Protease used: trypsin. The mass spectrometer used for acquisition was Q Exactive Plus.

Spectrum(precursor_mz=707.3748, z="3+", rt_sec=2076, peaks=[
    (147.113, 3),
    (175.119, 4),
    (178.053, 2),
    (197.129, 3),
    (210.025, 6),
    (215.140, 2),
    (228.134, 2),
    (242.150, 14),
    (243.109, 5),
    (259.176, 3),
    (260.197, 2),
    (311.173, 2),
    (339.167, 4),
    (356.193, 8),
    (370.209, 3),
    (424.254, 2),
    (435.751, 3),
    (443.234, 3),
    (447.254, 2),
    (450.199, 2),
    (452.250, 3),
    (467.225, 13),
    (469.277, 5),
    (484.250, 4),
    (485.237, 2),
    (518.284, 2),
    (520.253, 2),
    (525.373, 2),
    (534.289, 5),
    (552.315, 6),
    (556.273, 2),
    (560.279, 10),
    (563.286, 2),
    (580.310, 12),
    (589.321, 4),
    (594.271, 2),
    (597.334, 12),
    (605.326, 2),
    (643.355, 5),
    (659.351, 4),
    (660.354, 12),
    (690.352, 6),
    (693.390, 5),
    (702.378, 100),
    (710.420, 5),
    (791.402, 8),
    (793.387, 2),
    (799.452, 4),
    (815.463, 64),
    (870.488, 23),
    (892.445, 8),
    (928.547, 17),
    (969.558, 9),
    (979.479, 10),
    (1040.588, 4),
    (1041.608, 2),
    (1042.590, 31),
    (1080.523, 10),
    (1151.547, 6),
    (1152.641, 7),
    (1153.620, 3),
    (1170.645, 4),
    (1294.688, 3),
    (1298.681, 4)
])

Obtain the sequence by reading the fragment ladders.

Neutral mass 2119.103 Da (precursor m/z 707.3748, 3+).

y ladder, starting at 19.018 for water plus a proton, read from the C-terminus:
y1 147.113: +128.095 = K
y2 260.197: +113.084 = L/I
y4 518.284: +258.087 = maybe E + E
y5 589.321: +71.037 = A
y6 660.354: +71.033 = A
y7 791.402: +131.048 = M
y8 892.445: +101.043 = T
y9 979.479: +87.034 = S
y10 1080.523: +101.044 = T
y11 1151.547: +71.024 = A
Last y ion to MH+: 968.56 = a stretch of undetermined residues

b ions in order from the N-terminus, measured from a proton (1.007):
b ion 525.373: +524.366 = a stretch of undetermined residues
b ion 799.452: +274.079 = maybe C(+57.02) + N; order not shown
b ion 870.488: +71.036 = A
b ion 969.558: +99.070 = V
b ion 1040.588: +71.030 = A

Combined: [gap 524.366][gap 274.079]AVATSTMAA[gap 258.087]LK. These steps give only the mass of each gap. Leu and Ile weigh the same, so both are written L.

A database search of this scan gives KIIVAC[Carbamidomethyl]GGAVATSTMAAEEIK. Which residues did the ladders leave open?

524.366 Da is KIIVA, whose residues add up to 524.369.
274.079 Da is C[Carbamidomethyl]GG, whose residues add up to 274.074.
258.087 Da is EE, whose residues add up to 258.085.
Whole peptide: calculated 2119.102 Da, measured 2119.103.

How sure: 99%
Fragment matches: y1+ 147.113, y2+ 260.197, y4+ 518.284, y5+ 589.321, y6+ 660.354, y7+ 791.402, y8+ 892.445, y9+ 979.479, y10+ 1080.523, y11+ 1151.547, b5+ 525.373, b8+ 799.452, b9+ 870.488, b9++ 435.751, b10+ 969.558, b11+ 1040.588, int(GAV) 228.134, int(AVA) 242.150